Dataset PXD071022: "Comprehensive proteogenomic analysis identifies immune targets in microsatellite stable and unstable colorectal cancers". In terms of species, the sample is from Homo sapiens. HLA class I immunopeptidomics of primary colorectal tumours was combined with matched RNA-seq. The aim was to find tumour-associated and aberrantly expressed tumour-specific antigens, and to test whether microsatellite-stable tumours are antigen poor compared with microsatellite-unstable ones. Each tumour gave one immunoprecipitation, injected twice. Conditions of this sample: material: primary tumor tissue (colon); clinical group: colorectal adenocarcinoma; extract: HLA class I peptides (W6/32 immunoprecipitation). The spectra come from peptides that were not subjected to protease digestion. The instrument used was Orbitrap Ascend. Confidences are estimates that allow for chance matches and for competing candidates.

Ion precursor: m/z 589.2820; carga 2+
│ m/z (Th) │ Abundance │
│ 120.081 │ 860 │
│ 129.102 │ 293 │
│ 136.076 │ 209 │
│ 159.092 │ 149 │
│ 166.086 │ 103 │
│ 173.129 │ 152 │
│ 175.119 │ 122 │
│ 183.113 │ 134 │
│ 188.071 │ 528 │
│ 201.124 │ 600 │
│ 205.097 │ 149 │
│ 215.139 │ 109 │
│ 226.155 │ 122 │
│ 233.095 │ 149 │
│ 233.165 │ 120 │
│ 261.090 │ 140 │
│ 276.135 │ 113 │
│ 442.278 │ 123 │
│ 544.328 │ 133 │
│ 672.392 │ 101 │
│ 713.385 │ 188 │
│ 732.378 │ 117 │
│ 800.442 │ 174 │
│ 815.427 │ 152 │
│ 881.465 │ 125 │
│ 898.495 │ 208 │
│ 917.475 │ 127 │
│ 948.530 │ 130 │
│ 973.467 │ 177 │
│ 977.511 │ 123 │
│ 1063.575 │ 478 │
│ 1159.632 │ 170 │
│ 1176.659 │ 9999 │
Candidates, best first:
1. MEDEQLKVW (prob. 90%)
Elemental formula: C52H80N12O17S
Monoisotopic mass: 1176.5485 Da
Precursor mass error: +0.8 ppm
Backbone bonds with an ion: 2 of 8
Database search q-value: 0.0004
From protein: Copper chaperone for superoxide dismutase (CCS, O14618)
Position in protein: 183-191
Measured neutral mass: 1176.549 Da
Peak identities: immonium W (159.09), y1 (205.10), a2 (233.10), b2 (261.09), y7 (917.48), b8 (973.47)